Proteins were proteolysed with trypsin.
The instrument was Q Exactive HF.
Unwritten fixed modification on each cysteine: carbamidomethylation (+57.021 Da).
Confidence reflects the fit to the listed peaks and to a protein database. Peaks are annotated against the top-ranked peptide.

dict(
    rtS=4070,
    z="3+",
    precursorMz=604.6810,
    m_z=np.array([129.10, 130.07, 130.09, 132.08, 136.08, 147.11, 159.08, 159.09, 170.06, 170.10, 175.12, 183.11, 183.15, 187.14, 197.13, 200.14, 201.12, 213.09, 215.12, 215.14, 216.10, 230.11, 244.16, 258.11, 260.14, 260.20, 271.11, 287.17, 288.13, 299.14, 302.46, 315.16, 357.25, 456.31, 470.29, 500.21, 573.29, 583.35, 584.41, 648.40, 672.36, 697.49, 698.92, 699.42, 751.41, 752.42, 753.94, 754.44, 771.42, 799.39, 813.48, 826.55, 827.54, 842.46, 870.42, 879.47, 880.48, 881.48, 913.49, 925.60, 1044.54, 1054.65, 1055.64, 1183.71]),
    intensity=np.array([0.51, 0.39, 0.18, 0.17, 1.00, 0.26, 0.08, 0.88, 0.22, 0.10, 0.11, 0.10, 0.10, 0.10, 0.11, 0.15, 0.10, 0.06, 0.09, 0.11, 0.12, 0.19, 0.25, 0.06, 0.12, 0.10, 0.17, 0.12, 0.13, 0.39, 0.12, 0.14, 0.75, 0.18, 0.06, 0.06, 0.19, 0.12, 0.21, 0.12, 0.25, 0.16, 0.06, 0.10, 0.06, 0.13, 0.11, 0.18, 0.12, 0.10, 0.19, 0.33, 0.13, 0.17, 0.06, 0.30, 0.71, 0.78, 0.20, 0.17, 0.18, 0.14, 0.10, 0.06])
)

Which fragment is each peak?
[(129.10, "y1-H2O"), (130.09, "y1-NH3"), (147.11, "y1"), (159.09, "imm. W"), (260.14, "a2"), (260.20, "y2"), (288.13, "b2"), (357.25, "y3"), (456.31, "y4"), (470.29, "VEIK internal"), (500.21, "b4-NH3"), (583.35, "y10-NH3 2+"), (584.41, "y5"), (648.40, "y11 2+"), (697.49, "y6"), (698.92, "y12 2+"), (753.94, "y13-H2O 2+"), (754.44, "y13-NH3 2+"), (813.48, "y14 2+"), (826.55, "y7"), (925.60, "y8"), (1054.65, "y9")]

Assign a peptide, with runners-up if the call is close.
WTQTLQEVEIKVPLK [99%]

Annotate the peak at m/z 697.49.
The ion y6 gives the peak at m/z 697.49; it corresponds to the last 6 residues (IKVPLK), charge 1+.

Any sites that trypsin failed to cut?
1 (after K11).

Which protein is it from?
Nuclear migration protein nudC (100114153, A0A7M7IMM4), residues 180 to 194.